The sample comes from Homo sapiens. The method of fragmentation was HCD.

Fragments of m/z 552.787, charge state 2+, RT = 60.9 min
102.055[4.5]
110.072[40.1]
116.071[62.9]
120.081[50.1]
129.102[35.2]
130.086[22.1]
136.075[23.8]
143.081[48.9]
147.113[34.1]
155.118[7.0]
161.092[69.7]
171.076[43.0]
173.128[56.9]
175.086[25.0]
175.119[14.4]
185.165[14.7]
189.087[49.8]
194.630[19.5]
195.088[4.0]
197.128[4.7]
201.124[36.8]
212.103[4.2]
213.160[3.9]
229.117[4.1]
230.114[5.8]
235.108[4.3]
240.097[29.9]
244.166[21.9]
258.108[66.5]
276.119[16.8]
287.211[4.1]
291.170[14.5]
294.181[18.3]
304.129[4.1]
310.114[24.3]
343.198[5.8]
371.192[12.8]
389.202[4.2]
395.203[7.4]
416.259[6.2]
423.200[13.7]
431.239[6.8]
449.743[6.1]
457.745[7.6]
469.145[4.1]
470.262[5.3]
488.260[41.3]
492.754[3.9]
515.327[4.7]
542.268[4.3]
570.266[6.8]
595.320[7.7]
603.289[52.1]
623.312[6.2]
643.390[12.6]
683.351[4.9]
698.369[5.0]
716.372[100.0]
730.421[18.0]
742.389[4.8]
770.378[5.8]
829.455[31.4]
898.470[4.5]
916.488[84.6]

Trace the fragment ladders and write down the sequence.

Precursor: m/z 552.787; charge: 2+; neutral mass: 1103.559 Da.

The y ladder begins at 19.018 (water plus a proton) and is read from the C-terminus:
y1 147.113: +128.095 = K
y2 294.181: +147.068 = F
y3 431.239: +137.058 = H
y4 488.260: +57.021 = G
y5 603.289: +115.029 = possibly D
y6 716.372: +113.083 = L/I
y7 829.455: +113.083 = L/I
y8 916.488: +87.033 = S
Delta mass, final y ion to intact peptide (MH+): 188.08 = possibly G + M, or S + T

Take a proton (1.007) as the start and read the b series from the N-terminus:
b2 189.087: +188.080 = possibly G + M, or S + T
b3 276.119: +87.032 = S
b4 389.202: +113.083 = L/I

Sequence with mass gaps: [188.080]SLL[115.029]GHFK. L is written for L/I.

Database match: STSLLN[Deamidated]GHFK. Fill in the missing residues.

188.080 Da is ST, whose residues add up to 188.080.
115.029 Da is N[Deamidated], whose residues add up to 115.027.
The peptide's calculated mass is 1103.561 Da.

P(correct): 99%
Interpreted peaks: 716.372: y6, 916.488: y8, 161.092: a2, 258.108: b3-H2O, 173.128: SL-CO internal, 603.289: y5, 120.081: imm. F, 189.087: b2, 171.076: b2-H2O, 488.260: y4, 110.072: imm. H, 201.124: SL internal, 129.102: y1-H2O, 147.113: y1, 829.455: y7, 310.114: N[Deamidated]GH internal, 130.086: y1-NH3, 294.181: y2, 276.119: b3, 423.200: LN[Deamidated]GH internal, 371.192: b4-H2O, 431.239: y3, 449.743: y8-H2O²⁺, 898.470: y8-H2O, 389.202: b4, 229.117: LN[Deamidated] internal, 195.088: GH internal